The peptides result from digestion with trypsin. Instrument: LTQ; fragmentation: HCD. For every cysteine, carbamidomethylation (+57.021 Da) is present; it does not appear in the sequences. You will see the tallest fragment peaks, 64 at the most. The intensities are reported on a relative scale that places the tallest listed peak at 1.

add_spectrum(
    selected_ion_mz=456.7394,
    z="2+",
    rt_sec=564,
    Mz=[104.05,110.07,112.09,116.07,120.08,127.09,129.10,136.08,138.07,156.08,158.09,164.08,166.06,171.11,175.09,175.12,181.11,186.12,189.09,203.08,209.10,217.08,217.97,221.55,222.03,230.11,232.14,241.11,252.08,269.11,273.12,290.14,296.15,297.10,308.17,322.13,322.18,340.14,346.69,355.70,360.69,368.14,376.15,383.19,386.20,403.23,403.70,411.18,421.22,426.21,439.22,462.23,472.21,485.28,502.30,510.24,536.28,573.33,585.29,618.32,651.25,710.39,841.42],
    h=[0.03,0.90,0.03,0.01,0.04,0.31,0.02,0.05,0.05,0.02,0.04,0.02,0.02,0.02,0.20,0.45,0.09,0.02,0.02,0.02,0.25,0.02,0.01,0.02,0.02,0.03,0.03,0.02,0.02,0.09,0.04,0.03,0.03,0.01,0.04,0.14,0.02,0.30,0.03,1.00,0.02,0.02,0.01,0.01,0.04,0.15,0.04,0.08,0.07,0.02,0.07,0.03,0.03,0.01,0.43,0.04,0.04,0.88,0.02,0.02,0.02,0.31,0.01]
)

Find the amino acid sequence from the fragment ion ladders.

Precursor at m/z 456.7394 and 2+, hence neutral mass 911.464 Da.

From a start of water plus a proton (19.018), the y ions read from the C-terminal end:
y1 175.12: +156.10 = R
y2 290.14: +115.02 = D
y3 403.23: +113.09 = L/I
y4 502.30: +99.07 = V
y5 573.33: +71.03 = A
y6 710.39: +137.06 = H
Whole peptide (MH+) minus the last y ion: 202.08 = possibly A + M, or T + T (order not shown)

Start at 1.007 (a proton) and follow the b series from the N-terminus:
b2 203.08: +202.07 = possibly A + M, or D + S (order not shown)
b3 340.14: +137.06 = H
b4 411.18: +71.04 = A

Sequence with mass gaps: <202.07>HAVLDR. Leu and Ile weigh the same, so both are written L.

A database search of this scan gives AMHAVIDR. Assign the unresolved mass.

202.07: AM, 202.078 by calculation
Peptide mass: 911.465 Da (calculated).

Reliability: near certain
Marked peaks:
104.05: immonium M
110.07: immonium H
112.09: immonium R-NH3
158.09: y1-NH3
171.11: int(AV)
175.09: a2
175.12: y1
181.11: int(HA-CO)
203.08: b2
209.10: int(HA)
241.11: int(MH-CO)
269.11: int(MH)
273.12: y2-NH3
290.14: y2
308.17: int(HAV)
322.13: b3-H2O
340.14: b3
346.69: y6-H2O++
355.70: y6++
383.19: a4
386.20: y3-NH3
403.23: y3
411.18: b4
421.22: y7++
502.30: y4
573.33: y5
710.39: y6